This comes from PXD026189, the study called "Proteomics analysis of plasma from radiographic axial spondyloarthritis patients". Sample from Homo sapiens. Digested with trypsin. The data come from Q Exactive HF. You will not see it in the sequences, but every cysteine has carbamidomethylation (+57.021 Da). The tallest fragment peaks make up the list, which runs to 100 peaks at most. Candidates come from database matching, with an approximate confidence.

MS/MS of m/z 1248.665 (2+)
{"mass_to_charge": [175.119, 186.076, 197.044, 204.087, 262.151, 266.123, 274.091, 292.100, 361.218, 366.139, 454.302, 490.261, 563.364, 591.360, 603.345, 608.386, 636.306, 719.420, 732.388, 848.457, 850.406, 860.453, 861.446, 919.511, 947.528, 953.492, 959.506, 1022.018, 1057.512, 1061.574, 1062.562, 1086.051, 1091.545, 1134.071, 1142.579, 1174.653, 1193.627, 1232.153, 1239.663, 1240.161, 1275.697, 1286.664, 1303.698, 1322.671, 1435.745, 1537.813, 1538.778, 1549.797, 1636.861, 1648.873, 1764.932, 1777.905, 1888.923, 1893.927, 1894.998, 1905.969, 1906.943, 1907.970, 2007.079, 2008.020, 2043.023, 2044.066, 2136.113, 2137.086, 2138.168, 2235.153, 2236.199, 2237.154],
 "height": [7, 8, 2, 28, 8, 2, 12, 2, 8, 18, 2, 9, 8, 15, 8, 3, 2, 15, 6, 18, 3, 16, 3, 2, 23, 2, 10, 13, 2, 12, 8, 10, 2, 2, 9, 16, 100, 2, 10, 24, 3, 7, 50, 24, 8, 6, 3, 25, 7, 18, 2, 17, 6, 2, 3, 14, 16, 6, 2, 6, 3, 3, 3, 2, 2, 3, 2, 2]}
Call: VILGAHQEVNLEPHVQEIEVSR (near certain, 99%)
Modified residues: none; Chemical formula: C109H178N32O35; Bond coverage: 18 of 21; Protein's organism: Homo sapiens; Observed mass: 2495.315 Da; Order taken from the database: V1-I2, G4-A5, P13-H14
Assigned peaks:
mz,ion
175.119,y1
262.151,y2
361.218,y3
490.261,y4
603.345,y5
732.388,y6
860.453,y7
959.506,y8
1193.627,y10
1322.671,y11
1435.745,y12
1549.797,y13
1648.873,y14
1777.905,y15
1905.969,y16
953.492,y16(2+)
2043.023,y17
1022.018,y17(2+)
1086.051,y19(2+)
1142.579,y20(2+)
454.302,b5
591.360,b6
719.420,b7
848.457,b8
947.528,b9
1061.574,b10
1174.653,b11
1303.698,b12
1537.813,b14
1636.861,b15
1764.932,b16
2007.079,b18
2136.113,b19
2235.153,b20
1888.923,y16-NH3
1134.071,y20-NH3(2+)
1286.664,b12-NH3
563.364,a6
1275.697,a12
1239.663,precursor-H2O(2+)
1240.161,precursor-NH3(2+)
266.123,HQ internal